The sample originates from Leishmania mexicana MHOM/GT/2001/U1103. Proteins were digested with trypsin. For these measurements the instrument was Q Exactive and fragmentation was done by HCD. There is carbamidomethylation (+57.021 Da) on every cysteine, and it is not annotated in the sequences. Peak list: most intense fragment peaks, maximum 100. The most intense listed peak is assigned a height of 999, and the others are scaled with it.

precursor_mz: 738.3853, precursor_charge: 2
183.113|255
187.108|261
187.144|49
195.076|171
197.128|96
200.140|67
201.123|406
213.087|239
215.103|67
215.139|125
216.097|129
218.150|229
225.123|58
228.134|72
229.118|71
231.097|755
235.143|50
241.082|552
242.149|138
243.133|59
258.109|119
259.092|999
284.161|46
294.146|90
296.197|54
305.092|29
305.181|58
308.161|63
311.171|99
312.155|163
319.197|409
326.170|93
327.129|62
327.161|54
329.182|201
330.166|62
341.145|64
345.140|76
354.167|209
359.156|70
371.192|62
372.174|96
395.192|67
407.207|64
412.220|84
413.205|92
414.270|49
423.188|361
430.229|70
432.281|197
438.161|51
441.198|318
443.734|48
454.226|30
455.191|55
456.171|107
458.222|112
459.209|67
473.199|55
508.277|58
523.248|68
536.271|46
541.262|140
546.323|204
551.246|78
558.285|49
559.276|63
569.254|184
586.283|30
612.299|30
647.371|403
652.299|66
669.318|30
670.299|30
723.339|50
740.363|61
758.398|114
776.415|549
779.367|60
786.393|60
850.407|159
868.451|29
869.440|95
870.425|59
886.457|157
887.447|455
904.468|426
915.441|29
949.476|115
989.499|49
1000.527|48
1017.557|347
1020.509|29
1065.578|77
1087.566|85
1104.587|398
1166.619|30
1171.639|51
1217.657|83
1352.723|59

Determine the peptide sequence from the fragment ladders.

Precursor m/z 738.3853 at 2+ works out to 1474.756 Da neutral mass.

We read the y series from the C-terminus, starting from water plus a proton (19.018):
y2 218.150: +199.132 = a gap, perhaps A + K
y3 319.197: +101.047 = T
y4 432.281: +113.084 = L/I
y5 546.323: +114.042 = N
y6 647.371: +101.048 = T
y7 776.415: +129.044 = E
y8 904.468: +128.053 = Q
y9 1017.557: +113.089 = L/I
y10 1104.587: +87.030 = S
The gap from the last y ion to the whole peptide (MH+) is 371.18, which corresponds to unidentified residues

Beginning at a proton (1.007), read the b ions from the N-terminus:
b2 259.092: +258.085 = tentatively E + E
b3 372.174: +113.082 = L/I
b4 459.209: +87.035 = S

Result: <gap 258.085>LSLQETNLT<gap 199.132>, incomplete where a mass is shown. L = Leu or Ile.

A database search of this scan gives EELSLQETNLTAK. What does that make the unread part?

- EE: calculated 258.085, observed 258.085
- AK: calculated 199.132, observed 199.132
The whole peptide comes to 1474.752 Da, against 1474.756 measured.

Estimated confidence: confident, 99%
Interpreted peaks: 218.150 = y2, 319.197 = y3, 432.281 = y4, 546.323 = y5, 647.371 = y6, 776.415 = y7, 904.468 = y8, 1017.557 = y9, 1104.587 = y10, 259.092 = b2, 372.174 = b3, 459.209 = b4, 200.140 = y2-H2O, 201.123 = y2-NH3, 414.270 = y4-H2O, 758.398 = y7-H2O, 886.457 = y8-H2O, 887.447 = y8-NH3, 443.734 = y8-H2O^2, 1000.527 = y9-NH3, 1087.566 = y10-NH3, 241.082 = b2-H2O, 354.167 = b3-H2O, 441.198 = b4-H2O, 231.097 = a2, 187.144 = internal LT-CO, 197.128 = internal LT-H2O, 215.139 = internal LT, 216.097 = internal TN, 225.123 = internal EL-H2O, 228.134 = internal NL, 242.149 = internal LQ, 243.133 = internal EL, 258.109 = internal QE, 311.171 = internal SLQ-H2O, 312.155 = internal ELS-H2O, 327.129 = internal ETN-H2O, 329.182 = internal SLQ, 330.166 = internal ELS, 341.145 = internal QET-H2O, 345.140 = internal ETN, 359.156 = internal QET, 371.192 = internal LQE, 430.229 = internal TNLT, 458.222 = internal SLQE, 473.199 = internal QETN